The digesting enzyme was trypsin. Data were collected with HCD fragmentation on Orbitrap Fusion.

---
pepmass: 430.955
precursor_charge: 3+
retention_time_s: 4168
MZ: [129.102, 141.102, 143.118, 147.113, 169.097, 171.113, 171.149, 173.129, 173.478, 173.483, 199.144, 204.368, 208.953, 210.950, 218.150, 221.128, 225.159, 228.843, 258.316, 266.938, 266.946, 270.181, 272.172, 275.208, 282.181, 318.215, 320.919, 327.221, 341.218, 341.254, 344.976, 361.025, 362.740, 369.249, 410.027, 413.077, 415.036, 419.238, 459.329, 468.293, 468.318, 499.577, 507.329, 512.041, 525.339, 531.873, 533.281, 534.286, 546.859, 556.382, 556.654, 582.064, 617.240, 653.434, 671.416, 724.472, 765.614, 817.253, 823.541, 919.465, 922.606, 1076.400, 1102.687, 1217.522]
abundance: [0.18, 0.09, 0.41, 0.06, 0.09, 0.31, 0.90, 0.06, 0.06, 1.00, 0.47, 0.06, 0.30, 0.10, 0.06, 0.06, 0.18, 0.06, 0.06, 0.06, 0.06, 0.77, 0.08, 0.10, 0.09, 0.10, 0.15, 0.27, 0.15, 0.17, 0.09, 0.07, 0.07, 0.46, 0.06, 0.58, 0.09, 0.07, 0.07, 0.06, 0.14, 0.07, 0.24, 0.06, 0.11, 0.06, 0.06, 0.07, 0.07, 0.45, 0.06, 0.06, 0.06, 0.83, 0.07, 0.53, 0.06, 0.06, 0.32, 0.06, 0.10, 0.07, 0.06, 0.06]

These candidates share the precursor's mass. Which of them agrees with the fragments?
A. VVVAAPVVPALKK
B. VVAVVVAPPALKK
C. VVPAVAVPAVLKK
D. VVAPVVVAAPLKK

B, namely VVAVVVAPPALKK. The number of matched b and y ions is 8 for A, 15 for B, 4 for C and 6 for D.

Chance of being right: 99%
Fragment ions:
- y1-H2O, 129.102
- internal AP-CO, 141.102
- internal VA-CO, 143.118
- y1, 147.113
- internal AP, 169.097
- internal VA, 171.113
- a2, 171.149
- b2, 199.144
- b3, 270.181
- y2, 275.208
- internal PAL, 282.181
- y6++, 327.221
- a4, 341.254
- y7++, 362.740
- b4, 369.249
- y4, 459.329
- b5, 468.318
- internal PPALK, 507.329
- y11++, 546.859
- y5, 556.382
- y6, 653.434
- y7, 724.472
- y8, 823.541
- y9, 922.606